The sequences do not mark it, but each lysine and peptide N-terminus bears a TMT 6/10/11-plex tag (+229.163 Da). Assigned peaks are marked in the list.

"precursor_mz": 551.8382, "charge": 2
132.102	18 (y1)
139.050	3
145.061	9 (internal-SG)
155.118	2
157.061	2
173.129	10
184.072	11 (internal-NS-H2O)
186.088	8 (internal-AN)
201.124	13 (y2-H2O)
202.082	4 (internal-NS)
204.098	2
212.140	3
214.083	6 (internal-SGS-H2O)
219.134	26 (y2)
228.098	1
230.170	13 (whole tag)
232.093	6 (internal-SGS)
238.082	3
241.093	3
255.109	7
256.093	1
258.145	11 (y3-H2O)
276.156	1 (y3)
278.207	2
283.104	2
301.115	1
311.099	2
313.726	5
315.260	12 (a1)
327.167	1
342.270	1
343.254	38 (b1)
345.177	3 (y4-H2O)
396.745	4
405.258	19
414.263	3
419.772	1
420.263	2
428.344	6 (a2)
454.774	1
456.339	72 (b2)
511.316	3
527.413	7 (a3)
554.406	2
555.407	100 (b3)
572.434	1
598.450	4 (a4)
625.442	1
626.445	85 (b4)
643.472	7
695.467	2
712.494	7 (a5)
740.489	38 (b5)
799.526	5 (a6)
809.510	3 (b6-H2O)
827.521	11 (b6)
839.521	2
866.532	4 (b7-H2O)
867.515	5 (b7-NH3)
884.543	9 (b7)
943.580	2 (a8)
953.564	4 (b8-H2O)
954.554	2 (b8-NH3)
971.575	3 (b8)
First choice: IIVANSGSL, probability 99%
Calculated mass: 1101.6597 Da
Mass error: +2.0 ppm
Backbone bonds with an ion: 8 of 8

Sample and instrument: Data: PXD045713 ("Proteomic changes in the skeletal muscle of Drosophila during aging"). The specimen is from Drosophila melanogaster. Experimental condition: run type: fraction series; strain: w1118; material: thorax (skeletal muscle), male; mixed conditions: age 1 week and 8 weeks; fraction: 6. Protein cleavage by trypsin. Acquisition details: instrument Orbitrap Fusion, fragmentation HCD.